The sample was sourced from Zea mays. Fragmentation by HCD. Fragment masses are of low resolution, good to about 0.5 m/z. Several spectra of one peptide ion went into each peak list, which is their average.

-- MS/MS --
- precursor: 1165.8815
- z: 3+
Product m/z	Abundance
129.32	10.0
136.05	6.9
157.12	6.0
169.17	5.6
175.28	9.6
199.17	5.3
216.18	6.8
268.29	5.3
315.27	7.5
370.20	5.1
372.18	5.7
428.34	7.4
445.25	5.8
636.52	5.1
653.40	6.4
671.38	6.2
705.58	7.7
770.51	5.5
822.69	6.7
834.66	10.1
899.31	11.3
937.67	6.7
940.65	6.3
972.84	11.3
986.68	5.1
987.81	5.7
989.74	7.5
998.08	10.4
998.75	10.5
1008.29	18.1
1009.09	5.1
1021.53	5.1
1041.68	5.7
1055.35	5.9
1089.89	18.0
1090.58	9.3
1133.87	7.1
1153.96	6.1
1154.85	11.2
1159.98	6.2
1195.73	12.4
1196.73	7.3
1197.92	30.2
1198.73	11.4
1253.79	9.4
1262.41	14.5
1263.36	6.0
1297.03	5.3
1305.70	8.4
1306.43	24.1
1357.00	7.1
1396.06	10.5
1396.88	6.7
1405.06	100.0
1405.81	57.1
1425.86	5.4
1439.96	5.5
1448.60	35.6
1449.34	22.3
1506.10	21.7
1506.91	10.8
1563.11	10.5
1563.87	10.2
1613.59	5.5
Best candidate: GVNTNDSPTSESEYAFEEERPGLLGSLWPSAR
Match confidence: near certain, 99%
Modifications: none
Assigned peaks: 136.05 [imm(Y)], 175.28 [y1], 315.27 [y3-H2O], 372.18 [b4], 671.38 [b7-NH3], 705.58 [y13++], 834.66 [y15++], 899.31 [y16++], 972.84 [y17++], 986.68 [y9], 1008.29 [y18++], 1089.89 [y19++], 1153.96 [y20++], 1159.98 [precursor-H2O+++], 1197.92 [y21++], 1253.79 [y12], 1262.41 [y22++], 1305.70 [y23++], 1396.06 [y25-H2O++ or y25-NH3++], 1405.06 [y25++], 1448.60 [y26++], 1506.10 [y27++], 1563.11 [y28++], 1613.59 [y29++]